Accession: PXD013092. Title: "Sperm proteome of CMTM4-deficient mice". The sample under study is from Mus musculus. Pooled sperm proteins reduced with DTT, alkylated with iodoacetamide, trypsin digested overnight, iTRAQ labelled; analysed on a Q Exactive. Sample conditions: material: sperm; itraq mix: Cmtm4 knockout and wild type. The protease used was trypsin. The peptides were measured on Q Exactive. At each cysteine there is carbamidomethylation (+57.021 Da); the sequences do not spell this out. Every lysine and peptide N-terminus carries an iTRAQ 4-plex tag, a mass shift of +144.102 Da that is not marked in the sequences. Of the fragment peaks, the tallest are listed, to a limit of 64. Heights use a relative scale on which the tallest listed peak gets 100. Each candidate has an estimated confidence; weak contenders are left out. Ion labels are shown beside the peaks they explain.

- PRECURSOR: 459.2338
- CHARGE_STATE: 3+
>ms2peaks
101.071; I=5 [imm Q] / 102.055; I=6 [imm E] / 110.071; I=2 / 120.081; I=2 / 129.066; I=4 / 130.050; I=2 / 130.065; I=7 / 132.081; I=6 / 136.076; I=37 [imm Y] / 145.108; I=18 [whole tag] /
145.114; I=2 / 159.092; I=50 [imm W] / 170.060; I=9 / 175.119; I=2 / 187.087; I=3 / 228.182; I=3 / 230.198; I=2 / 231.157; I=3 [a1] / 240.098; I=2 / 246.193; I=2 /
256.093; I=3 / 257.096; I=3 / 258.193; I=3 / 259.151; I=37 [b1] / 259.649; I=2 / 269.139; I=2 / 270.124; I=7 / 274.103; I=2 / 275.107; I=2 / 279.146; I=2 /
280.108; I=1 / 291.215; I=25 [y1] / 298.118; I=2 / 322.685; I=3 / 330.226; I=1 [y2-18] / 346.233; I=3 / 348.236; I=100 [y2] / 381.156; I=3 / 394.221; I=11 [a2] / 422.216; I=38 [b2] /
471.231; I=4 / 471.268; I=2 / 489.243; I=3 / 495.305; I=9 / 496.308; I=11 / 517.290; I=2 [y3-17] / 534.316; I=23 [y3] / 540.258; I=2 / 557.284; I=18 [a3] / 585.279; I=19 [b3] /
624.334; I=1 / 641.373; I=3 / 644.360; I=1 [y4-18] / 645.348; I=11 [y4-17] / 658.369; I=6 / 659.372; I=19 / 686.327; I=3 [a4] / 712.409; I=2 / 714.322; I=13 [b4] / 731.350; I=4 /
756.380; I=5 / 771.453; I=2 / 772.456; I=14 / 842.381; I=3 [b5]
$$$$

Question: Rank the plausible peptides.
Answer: NYYEQWGK
Posterior probability: 99%
Also possible: none close

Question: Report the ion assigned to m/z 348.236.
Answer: That's y2 at m/z 348.236, in other words the last 2 residues (GK), charge 1+.

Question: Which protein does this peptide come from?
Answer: Heterogeneous nuclear ribonucleoproteins A2/B1 (Hnrnpa2b1, O88569), residues 39 to 46.

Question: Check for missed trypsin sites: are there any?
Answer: Zero missed sites.

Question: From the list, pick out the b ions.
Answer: b1, b2, b3, b4 and b5.